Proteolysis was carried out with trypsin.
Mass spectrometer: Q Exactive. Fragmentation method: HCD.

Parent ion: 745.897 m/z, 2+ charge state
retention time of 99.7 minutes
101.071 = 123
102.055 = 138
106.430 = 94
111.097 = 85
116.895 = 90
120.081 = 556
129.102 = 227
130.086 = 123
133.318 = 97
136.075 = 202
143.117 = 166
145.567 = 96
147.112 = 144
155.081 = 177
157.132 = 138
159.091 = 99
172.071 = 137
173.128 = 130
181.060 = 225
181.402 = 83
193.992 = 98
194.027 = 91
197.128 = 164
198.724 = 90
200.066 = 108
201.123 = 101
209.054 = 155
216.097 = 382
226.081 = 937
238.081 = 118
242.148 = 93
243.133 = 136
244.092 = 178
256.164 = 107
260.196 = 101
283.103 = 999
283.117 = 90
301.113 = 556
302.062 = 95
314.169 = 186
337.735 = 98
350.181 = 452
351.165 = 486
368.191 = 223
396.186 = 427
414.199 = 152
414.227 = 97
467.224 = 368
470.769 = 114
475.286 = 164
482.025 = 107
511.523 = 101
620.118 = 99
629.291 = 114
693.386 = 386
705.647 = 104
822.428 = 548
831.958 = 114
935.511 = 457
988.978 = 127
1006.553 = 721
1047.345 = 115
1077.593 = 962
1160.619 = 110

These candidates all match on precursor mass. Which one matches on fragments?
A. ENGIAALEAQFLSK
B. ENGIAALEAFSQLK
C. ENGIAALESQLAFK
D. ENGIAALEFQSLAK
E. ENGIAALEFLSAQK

Option B: ENGIAALEAFSQLK. Matched b and y ion counts: 9 for A, 11 for B, 9 for C, 9 for D and 9 for E.

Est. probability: 0.99
Assigned peaks:
ion	m/z
imm(Q)	101.071
a(1)	102.055
imm(F)	120.081
y(1)-H2O	129.102
y(1)-NH3	130.086
y(1)	147.112
int(NG)	172.071
a(2)	216.097
b(2)-H2O	226.081
int(QL)	242.148
int(LE)	243.133
b(2)	244.092
int(IAA)	256.164
y(2)	260.196
b(3)-H2O	283.103
b(3)	301.113
int(ALE)	314.169
b(4)-H2O	396.186
b(4)	414.199
b(5)-H2O	467.224
y(4)	475.286
y(6)	693.386
y(7)	822.428
y(8)	935.511
y(9)	1006.553
y(10)	1077.593